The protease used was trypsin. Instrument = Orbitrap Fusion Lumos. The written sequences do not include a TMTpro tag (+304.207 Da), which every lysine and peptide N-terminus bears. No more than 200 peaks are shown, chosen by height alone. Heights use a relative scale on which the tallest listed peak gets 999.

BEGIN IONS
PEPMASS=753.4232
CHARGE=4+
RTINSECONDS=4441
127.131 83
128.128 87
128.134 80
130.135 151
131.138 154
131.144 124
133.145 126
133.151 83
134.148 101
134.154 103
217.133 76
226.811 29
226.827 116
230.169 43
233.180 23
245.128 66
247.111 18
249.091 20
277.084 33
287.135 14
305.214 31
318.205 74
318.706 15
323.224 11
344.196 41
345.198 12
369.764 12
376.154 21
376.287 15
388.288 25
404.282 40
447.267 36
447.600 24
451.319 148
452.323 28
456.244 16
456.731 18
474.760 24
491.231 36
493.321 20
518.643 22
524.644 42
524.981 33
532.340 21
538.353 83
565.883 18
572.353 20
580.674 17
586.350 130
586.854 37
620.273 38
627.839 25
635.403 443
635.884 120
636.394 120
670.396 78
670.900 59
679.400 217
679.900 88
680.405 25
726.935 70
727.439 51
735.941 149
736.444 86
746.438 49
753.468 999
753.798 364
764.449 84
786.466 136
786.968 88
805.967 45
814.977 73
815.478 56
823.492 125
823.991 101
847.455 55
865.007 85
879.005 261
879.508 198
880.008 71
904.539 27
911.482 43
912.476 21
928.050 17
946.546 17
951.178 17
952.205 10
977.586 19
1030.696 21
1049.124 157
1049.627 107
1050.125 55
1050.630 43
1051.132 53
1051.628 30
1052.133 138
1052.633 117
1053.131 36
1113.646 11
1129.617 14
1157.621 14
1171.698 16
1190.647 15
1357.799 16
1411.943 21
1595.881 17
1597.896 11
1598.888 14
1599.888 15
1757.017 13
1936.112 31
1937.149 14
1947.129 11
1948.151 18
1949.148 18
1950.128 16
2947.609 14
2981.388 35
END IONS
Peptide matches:
1. KFTGEVSLTGQPFVM[Oxidation]EPSK: 99%
Modified residues: oxidation on M15
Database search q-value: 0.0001
Neutral mass: 3009.664 Da
Order taken from the database: K1-T3, G4-E5, F13-V14
Peaks accounted for: 127.131 reporter ion; 128.128 reporter ion; 128.134 reporter ion; 130.135 reporter ion; 131.138 reporter ion; 131.144 reporter ion; 133.145 reporter ion; 133.151 reporter ion; 134.148 reporter ion; 134.154 reporter ion; 217.133 PF-28 internal; 245.128 PF internal; 247.111 VM[Oxidation] internal; 249.091 M[Oxidation]E-28 internal; 277.084 M[Oxidation]E internal; 287.135 TGQ internal; 305.214 cleaved tag; 318.205 y3^2; 318.706 y3^2+i; 344.196 PFV internal; 345.198 PFV internal+i; 376.154 VM[Oxidation]E internal; 451.319 y1; 452.323 y1+i; 456.244 y5^2; 491.231 PFVM[Oxidation] internal; 493.321 b3^2; 538.353 y2; 586.350 b5^2; 586.854 b5^2+i; 620.273 PFVM[Oxidation]E internal; 627.839 y8^2; 635.403 y3; 635.884 b6^2; 670.396 b7-18^2; 670.900 b7-18^2+i; 679.400 b7^2; 679.900 b7^2+i; 680.405 b7^2+2i; 726.935 b8-18^2; 727.439 b8-18^2+i; 735.941 b8^2; 736.444 b8^2+i; 746.438 y4-18; 764.449 y4; 786.466 b9^2; 786.968 b9^2+i; 805.967 b10-18^2; 814.977 b10^2; 815.478 b10^2+i; 879.005 b11^2; 879.508 b11^2+i; 880.008 b11^2+2i; 911.482 y5; 946.546 y6-64; 1157.621 y7; 1171.698 b5; 1357.799 b7; 1757.017 b11